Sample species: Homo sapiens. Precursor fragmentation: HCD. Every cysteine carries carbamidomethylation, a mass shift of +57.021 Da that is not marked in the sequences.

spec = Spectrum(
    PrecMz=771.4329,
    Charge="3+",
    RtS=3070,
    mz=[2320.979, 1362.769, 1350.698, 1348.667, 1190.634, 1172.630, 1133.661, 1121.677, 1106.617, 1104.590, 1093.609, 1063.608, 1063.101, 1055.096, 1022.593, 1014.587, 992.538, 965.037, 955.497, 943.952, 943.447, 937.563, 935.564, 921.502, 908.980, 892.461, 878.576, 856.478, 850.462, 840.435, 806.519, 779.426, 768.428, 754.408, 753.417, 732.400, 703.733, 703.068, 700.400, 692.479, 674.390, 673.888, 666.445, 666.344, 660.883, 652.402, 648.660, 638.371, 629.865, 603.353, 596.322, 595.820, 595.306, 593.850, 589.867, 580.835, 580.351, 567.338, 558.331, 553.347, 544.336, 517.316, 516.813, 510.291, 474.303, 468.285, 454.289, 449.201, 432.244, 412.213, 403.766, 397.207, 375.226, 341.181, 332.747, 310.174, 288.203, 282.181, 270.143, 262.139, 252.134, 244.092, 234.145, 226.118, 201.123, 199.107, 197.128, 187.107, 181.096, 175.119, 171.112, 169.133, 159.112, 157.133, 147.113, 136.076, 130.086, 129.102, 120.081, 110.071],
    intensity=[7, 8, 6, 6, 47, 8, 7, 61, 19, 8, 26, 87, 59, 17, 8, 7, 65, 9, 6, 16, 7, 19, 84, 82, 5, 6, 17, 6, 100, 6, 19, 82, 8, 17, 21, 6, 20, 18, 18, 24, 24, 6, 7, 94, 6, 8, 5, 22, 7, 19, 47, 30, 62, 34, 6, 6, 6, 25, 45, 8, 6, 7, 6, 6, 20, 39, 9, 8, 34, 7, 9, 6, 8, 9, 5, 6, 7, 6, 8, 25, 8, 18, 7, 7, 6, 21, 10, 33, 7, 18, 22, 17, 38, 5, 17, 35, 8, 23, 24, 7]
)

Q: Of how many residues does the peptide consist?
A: Residue count: 22.

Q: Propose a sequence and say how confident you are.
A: GLNVLRIINEPTAAAIAYGLDK
Probability: 99%
Competing matches: nothing close

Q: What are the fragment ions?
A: 850.462 y8 | 666.344 y6 | 921.502 y9 | 779.426 y7 | 992.538 y10 | 595.306 y5 | 1190.634 y12 | 136.076 imm(Y) | 432.244 y4 | 595.820 y12^2+ | 262.139 y2 | 129.102 y1-18 | 171.112 b2 | 147.113 y1 | 965.037 y18^2+ | 341.181 PTAA internal | 375.226 y3 | 252.134 PTA-18 internal | 270.143 PTA internal | 449.201 YGLD internal | 130.086 y1-17 | 1172.630 y12-18 | 660.883 b12^2+

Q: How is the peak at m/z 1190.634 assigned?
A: The ion at m/z 1190.634 is y12, corresponding to the last 12 residues (PTAAAIAYGLDK), charge 1+.